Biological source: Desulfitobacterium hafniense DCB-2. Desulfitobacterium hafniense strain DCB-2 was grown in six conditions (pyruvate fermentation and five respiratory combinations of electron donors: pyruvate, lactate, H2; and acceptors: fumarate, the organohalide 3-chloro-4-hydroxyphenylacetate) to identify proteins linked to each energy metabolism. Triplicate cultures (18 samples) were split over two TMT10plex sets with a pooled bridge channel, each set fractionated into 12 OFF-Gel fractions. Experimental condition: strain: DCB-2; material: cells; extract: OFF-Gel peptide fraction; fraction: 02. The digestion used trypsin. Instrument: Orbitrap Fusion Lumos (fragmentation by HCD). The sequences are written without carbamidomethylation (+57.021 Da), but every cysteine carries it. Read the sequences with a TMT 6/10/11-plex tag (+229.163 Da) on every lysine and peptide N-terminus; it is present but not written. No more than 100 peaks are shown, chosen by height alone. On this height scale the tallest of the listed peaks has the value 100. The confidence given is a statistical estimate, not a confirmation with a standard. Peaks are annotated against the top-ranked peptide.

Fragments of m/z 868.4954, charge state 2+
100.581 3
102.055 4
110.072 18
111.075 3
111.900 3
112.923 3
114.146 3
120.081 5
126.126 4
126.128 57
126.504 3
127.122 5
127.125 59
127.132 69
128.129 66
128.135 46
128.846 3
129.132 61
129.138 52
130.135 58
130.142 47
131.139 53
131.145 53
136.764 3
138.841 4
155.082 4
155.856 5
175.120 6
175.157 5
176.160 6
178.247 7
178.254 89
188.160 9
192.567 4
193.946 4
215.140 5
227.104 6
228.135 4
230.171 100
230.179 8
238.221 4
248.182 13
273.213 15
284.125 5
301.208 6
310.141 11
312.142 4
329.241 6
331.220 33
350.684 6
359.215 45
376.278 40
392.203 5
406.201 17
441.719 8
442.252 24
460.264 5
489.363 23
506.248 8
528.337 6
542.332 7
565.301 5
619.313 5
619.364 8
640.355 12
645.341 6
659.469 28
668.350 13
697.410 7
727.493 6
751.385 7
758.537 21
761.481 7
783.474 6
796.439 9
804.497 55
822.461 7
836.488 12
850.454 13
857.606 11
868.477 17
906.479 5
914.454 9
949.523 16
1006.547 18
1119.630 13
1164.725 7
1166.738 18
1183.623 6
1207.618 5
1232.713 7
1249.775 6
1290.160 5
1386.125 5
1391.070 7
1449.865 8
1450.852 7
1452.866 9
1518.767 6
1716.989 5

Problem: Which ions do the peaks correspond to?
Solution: 376.28 is y1, 489.36 is y2, 659.47 is y4, 758.54 is y5, 857.61 is y6, 359.22 is b1, 506.25 is b2, 1166.74 is y9-CH4SO, 442.25 is b2-CH4SO, 668.35 is b4-CH4SO, 914.45 is b6-CH4SO, 1183.62 is b9-CH4SO, 331.22 is a1, 102.06 is imm. E, 230.17 is intact tag, 126.13 is reporter, 126.13 is reporter, 127.12 is reporter, 127.13 is reporter, 127.13 is reporter, 128.13 is reporter, 128.14 is reporter, 129.13 is reporter, 129.14 is reporter, 130.14 is reporter, 130.14 is reporter, 131.14 is reporter, 131.15 is reporter

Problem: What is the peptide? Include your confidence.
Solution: EM[Oxidation]PEM[Oxidation]VVGIIK [very strong, 99%]

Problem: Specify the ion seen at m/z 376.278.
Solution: At m/z 376.278: y1, corresponding to the last residue (K), charge 1+.

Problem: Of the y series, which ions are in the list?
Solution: y1, y2, y4, y5 and y6.

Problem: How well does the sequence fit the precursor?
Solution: We calculate m/z 868.4906, so the error is +5.6 ppm.